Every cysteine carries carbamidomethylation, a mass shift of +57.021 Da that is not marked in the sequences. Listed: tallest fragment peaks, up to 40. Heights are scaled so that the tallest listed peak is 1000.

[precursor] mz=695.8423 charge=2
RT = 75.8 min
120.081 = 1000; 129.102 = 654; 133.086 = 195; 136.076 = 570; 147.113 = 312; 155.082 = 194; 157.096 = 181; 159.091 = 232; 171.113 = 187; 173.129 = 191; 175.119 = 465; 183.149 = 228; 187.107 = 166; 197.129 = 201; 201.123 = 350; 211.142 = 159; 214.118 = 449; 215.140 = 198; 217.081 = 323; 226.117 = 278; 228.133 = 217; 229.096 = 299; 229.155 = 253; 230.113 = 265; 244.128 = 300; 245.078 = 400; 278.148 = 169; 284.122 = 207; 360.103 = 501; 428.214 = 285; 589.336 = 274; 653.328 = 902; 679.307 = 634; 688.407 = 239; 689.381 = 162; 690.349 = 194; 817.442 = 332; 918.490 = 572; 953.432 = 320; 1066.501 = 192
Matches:
- DEDLTEVAETLR (99%)
Modified residues: none
Formula: C57H95N15O25
Monoisotopic mass: 1389.6624 Da
Explained intensity: 23%
Bonds covered: 7 of 11
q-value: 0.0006
From protein: Mitochondrial aldehyde dehydrogenase (ALD2_1, A0ABP0BSY5)
Order taken from the database: D1-E2, A8-L11
Fragment annotation:
120.081 = 1000 "?"; 129.102 = 654 "?"; 133.086 = 195 "?"; 136.076 = 570 "?"; 147.113 = 312 "?"; 155.082 = 194 "?"; 157.096 = 181 "?"; 159.091 = 232 "?"; 171.113 = 187 "?"; 173.129 = 191 "?"; 175.119 = 465 "y1+"; 183.149 = 228 "?"; 187.107 = 166 "?"; 197.129 = 201 "?"; 201.123 = 350 "?"; 211.142 = 159 "?"; 214.118 = 449 "?"; 215.140 = 198 "?"; 217.081 = 323 "a2+"; 226.117 = 278 "?"; 228.133 = 217 "?"; 229.096 = 299 "?"; 229.155 = 253 "?"; 230.113 = 265 "?"; 244.128 = 300 "?"; 245.078 = 400 "b2+"; 278.148 = 169 "?"; 284.122 = 207 "?"; 360.103 = 501 "b3+"; 428.214 = 285 "?"; 589.336 = 274 "y5+"; 653.328 = 902 "?"; 679.307 = 634 "?"; 688.407 = 239 "y6+"; 689.381 = 162 "?"; 690.349 = 194 "?"; 817.442 = 332 "y7+"; 918.490 = 572 "y8+"; 953.432 = 320 "?"; 1066.501 = 192 "?"

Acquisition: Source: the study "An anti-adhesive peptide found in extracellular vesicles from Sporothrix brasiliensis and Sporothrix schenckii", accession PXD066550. Species: Sporothrix sp. Extracellular vesicles were isolated from two sporotrichosis agents, Sporothrix brasiliensis and Sporothrix schenckii, grown on solid medium, and their protein cargo was characterised by label-free proteomics to find shared and species-specific components. Three biological replicates per species were run, mostly in technical duplicate. The protein sample was treated with trypsin for digestion. Spectra were acquired by HCD fragmentation; the instrument was Orbitrap Exploris 480.